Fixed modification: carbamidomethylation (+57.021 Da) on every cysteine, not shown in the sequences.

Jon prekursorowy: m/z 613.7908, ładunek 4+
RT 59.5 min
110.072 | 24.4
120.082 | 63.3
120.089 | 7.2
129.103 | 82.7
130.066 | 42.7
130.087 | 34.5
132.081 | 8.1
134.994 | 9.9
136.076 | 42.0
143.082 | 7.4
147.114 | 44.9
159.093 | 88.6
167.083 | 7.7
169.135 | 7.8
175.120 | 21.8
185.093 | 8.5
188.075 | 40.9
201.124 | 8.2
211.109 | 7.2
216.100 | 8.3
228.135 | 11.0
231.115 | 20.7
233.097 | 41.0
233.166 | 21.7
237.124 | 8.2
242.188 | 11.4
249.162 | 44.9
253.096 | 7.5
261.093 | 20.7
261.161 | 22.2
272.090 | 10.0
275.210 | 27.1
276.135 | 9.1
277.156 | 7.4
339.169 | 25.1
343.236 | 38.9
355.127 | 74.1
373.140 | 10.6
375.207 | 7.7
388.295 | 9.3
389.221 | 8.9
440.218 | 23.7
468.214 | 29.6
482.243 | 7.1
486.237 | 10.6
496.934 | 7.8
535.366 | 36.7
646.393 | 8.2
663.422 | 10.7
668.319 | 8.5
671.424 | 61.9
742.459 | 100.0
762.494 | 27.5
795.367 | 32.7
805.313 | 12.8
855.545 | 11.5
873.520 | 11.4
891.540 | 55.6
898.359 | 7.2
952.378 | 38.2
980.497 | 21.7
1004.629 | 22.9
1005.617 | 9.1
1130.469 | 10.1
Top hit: MEEMQQHNM[Oxidation]SWIEVQFLKK
Probability correct: 45%
Other candidates: MEEM[Oxidation]QQHNMSWIEVQFLKK (45%)
Localization is not certain.
Protein match: E3 ubiquitin-protein ligase ARIH1 (ARIH1, Q9Y4X5); Species: Homo sapiens
Labelled peaks (best match):
m/z 110.072: Imm-H
m/z 120.082: Imm-F
m/z 129.103: y(1)-H2O
m/z 130.087: y(1)-NH3
m/z 147.114: y(1)
m/z 159.093: Imm-W
m/z 233.097: a(2)
m/z 261.093: b(2)
m/z 275.210: y(2)
m/z 375.207: internal VQF
m/z 388.295: y(3)
m/z 389.221: internal QFL
m/z 535.366: y(4)
m/z 646.393: y(5)-NH3
m/z 663.422: y(5)
m/z 762.494: y(6)
m/z 873.520: y(7)-H2O
m/z 891.540: y(7)
m/z 1004.629: y(8)

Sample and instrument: Species sampled: Homo sapiens. The digestion used trypsin. Fragmentation type: HCD.